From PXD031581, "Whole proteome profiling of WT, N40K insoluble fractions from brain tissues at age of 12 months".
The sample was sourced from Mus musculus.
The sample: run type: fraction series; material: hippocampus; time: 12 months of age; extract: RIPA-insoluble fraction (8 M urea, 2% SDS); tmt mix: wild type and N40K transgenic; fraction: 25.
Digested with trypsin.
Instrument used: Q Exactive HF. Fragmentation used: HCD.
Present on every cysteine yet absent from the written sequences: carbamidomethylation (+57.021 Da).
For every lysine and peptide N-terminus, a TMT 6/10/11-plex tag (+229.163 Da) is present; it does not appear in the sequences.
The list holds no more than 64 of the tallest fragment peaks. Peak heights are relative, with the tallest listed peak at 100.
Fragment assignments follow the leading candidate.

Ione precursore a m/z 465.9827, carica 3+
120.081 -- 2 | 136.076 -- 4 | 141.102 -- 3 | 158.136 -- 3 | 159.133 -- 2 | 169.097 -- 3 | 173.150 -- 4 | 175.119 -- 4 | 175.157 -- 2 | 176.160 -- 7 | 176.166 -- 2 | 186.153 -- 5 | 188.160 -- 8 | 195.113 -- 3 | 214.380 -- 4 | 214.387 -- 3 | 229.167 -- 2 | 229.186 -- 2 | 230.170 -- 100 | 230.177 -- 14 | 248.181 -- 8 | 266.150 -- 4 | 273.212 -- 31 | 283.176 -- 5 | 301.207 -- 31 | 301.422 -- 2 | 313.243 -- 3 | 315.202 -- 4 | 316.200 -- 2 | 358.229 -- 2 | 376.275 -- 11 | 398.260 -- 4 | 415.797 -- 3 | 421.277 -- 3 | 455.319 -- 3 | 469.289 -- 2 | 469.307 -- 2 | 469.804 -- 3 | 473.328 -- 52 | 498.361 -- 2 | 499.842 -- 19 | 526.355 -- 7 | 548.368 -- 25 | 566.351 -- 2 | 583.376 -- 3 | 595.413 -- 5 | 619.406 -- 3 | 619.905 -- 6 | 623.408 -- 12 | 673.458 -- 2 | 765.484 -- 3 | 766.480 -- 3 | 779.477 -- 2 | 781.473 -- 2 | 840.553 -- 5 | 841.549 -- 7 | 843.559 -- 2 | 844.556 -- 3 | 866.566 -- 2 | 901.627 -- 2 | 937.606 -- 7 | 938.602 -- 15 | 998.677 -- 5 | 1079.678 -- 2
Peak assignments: 376.275 (y1 +K) | 473.328 (y2 +P) | 415.797 (y3²⁺ +K) | 901.627 (y4 +A) | 998.677 (y5 +P) | 499.842 (y5²⁺) | 548.368 (y6²⁺ +P) | 301.207 (b1 +A) | 398.260 (b2 +P) | 566.351 (b4 +PA) | 455.319 (y2-H2O) | 273.212 (a1) | 266.150 (int PPA) | 526.355 (int PAK) | 623.408 (int PPAK) | 230.170 (cleaved tag)
Best hit: APPAKPK, probability 99%
Modified residues: only the fixed ones
Theoretical neutral mass: 1394.9218 Da
Bond coverage: 6 of 6
Protein match: Myelin-associated oligodendrocyte basic protein (Mobp, Q9D2P8)
Protein positions: 91-97
Taxon: Mus musculus